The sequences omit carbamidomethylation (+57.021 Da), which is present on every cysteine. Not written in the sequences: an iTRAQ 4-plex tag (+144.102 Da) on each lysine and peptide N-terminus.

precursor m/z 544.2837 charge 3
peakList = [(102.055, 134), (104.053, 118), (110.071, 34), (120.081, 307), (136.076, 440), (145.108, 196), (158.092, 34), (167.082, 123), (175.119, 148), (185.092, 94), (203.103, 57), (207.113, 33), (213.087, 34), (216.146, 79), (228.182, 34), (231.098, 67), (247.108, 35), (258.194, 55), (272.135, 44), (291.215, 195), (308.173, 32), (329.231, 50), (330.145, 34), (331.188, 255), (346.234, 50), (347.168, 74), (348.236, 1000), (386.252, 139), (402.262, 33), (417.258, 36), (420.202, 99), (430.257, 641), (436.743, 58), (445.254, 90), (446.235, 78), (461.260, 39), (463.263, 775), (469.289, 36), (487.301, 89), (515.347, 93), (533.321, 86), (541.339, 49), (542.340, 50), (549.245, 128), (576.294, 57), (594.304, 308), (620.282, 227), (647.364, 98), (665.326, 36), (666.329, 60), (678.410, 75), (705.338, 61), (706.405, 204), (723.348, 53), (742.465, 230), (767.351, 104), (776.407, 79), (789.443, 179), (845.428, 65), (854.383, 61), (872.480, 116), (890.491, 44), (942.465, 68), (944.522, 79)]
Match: WVIYTTEMN[Deamidated]GK
How sure: 0.99
Elemental formula: C69[13C]6H115N15[15N]2O21S
Theoretical neutral mass: 1629.8316 Da
Mass error: -1.4 ppm
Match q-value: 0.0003
Protein match: NADH dehydrogenase [ubiquinone] 1 alpha subcomplex subunit 12 (Ndufa12, Q7TMF3)
Protein positions: 61-71
Taxon: Mus musculus
Precursor neutral mass: 1629.829 Da
Order taken from the database: I3-Y4
Identified fragments:
- 102.055: imm E
- 104.053: imm M
- 136.076: imm Y
- 145.108: whole tag
- 185.092: internal TT-H2O
- 203.103: internal TT
- 213.087: internal TE-H2O
- 231.098: internal TE
- 291.215: y1
- 331.188: b1
- 348.236: y2
- 402.262: a2
- 430.257: b2
- 445.254: y3-H2O
- 446.235: y3-NH3
- 463.263: y3
- 515.347: a3
- 576.294: y4-H2O
- 594.304: y4
- 678.410: a4
- 705.338: y5-H2O
- 706.405: b4
- 723.348: y5
- 789.443: b5-H2O
- 890.491: b6-H2O

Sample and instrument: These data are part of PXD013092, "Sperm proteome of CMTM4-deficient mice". The sample analysed here came from Mus musculus. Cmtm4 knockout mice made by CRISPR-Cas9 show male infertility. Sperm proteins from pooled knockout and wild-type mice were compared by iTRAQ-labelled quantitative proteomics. Sample conditions: material: sperm; itraq mix: Cmtm4 knockout and wild type. Digested with trypsin. The peptides were measured on Q Exactive.